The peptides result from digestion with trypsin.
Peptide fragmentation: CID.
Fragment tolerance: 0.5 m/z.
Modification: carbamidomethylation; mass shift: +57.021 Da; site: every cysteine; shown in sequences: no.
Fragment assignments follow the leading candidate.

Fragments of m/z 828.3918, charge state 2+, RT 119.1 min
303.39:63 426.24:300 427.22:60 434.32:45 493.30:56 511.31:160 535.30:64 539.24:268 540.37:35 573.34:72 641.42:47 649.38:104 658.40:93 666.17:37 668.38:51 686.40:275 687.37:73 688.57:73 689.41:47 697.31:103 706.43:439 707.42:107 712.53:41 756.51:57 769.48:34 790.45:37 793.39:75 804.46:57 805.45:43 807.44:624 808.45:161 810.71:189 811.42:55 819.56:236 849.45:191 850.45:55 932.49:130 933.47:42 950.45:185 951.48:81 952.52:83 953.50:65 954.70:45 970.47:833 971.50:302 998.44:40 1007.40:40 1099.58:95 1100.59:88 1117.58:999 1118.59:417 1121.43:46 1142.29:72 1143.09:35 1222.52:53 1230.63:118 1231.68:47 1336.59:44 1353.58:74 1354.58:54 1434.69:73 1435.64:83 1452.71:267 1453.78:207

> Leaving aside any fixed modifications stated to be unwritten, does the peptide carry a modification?
None to report.

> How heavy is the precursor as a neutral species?
The value is 1654.769 Da, the product of (m/z − 1.00728) and 2.

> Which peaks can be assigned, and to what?
b3 at 426.24 | b3 isotope at 427.22 | y4 at 434.32 | a4 at 511.31 | y5 at 535.30 | b4 at 539.24 | b4 isotope at 540.37 | y6 at 649.38 | a5 at 658.40 | b5-H2O at 668.38 | b5 at 686.40 | b5 isotope at 687.37 | y12++ at 697.31 | y7 at 706.43 | y7 isotope at 707.42 | y8-NH3 at 790.45 | y8 at 807.44 | y8 isotope at 808.45 | prec-H2O++ at 819.56 | b6 at 849.45 | b6 isotope at 850.45 | b7-H2O at 932.49 | b7 at 950.45 | b7 isotope at 951.48 | y9-H2O at 952.52 | y9 at 970.47 | y9 isotope at 971.50 | b8 at 1007.40 | y10-H2O at 1099.58 | y10 at 1117.58 | y10 isotope at 1118.59 | b9 at 1121.43 | b10 at 1222.52 | y11 at 1230.63 | y11 isotope at 1231.68 | b11-NH3 at 1336.59 | b11 at 1353.58 | b11 isotope at 1354.58 | b12-H2O at 1434.69 | b12-NH3 at 1435.64 | b12 at 1452.71 | b12 isotope at 1453.78

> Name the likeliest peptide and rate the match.
1. FDYIFYTGNTMVGK (prob. 0.99)

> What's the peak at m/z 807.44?
m/z 807.44 is labelled y8, which refers to the last 8 residues (TGNTMVGK), charge 1+.

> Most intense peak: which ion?
Peak at m/z 1117.58, assigned y10: the last 10 residues (FYTGNTMVGK), charge 1+.